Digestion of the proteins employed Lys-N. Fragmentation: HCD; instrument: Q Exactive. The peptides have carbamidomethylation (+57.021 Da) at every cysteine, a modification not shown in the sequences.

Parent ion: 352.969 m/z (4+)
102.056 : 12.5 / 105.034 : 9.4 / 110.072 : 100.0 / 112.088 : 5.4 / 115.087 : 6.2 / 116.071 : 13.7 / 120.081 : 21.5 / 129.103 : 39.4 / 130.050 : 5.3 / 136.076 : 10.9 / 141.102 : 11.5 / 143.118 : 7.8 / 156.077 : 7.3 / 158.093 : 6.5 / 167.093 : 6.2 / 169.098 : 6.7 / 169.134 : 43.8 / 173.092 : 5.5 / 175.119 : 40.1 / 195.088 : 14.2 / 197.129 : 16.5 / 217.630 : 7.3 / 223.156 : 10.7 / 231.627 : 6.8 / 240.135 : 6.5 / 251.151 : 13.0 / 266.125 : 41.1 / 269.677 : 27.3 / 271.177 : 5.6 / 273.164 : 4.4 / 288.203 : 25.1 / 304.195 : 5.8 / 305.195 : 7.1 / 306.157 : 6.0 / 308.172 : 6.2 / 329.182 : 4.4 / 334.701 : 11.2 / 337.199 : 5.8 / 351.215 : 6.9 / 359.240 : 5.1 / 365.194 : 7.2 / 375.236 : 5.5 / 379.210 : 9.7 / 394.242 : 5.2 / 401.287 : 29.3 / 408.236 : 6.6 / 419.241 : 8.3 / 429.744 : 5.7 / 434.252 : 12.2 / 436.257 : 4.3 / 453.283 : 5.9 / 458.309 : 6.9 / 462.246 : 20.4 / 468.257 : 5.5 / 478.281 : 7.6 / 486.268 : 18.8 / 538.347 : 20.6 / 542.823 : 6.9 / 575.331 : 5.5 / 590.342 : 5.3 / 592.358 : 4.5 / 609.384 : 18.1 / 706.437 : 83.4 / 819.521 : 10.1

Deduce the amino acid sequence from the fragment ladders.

Neutral mass 1407.847 Da (precursor m/z 352.969, 4+).

y series read C-terminus first; origin at water plus a proton (19.018):
y1 175.119: +156.101 = R
y2 288.203: +113.084 = L/I
y3 401.287: +113.084 = L/I
y4 538.347: +137.060 = H
y5 609.384: +71.037 = A
y6 706.437: +97.053 = P
y7 819.521: +113.084 = L/I
Last y ion to MH+: 589.33 = an unresolved gap

Reading from the N-terminal end, the b series starts at a proton (1.007):
b(n) 453.283: +452.276 = an unresolved gap
b(n) 590.342: +137.059 = H

These steps get as far as {452.276}HLPAHLLR, leaving the gaps open. L = Leu or Ile.

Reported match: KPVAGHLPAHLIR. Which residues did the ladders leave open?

KPVAG accounts for the 452.276 gap (calc. 452.275).
Its calculated mass is 1407.846 Da, and the precursor gives 1407.847.

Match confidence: very strong, 99%
Peak annotations: 175.12 is y1 | 288.20 is y2 | 401.29 is y3 | 538.35 is y4 | 269.68 is y4^2 | 609.38 is y5 | 305.20 is y5^2 | 706.44 is y6 | 819.52 is y7 | 542.82 is y10^2 | 592.36 is y11^2 | 453.28 is b5 | 590.34 is b6 | 436.26 is b9^2 | 158.09 is y1-NH3 | 271.18 is y2-NH3 | 141.10 is int(PA-CO) | 167.09 is int(GH-CO) | 169.10 is int(PA) | 169.13 is int(PV-CO) | 195.09 is int(GH) | 197.13 is int(PV) | 223.16 is int(HL-CO) | 251.15 is int(HL) | 266.13 is int(AGH) | 306.16 is int(PAH) | 308.17 is int(GHL) | 365.19 is int(VAGH) | 379.21 is int(AGHL) | 419.24 is int(HLPA) | 462.25 is int(PVAGH) | 575.33 is int(PVAGHL) | 110.07 is imm(H) | 112.09 is imm(R-NH3)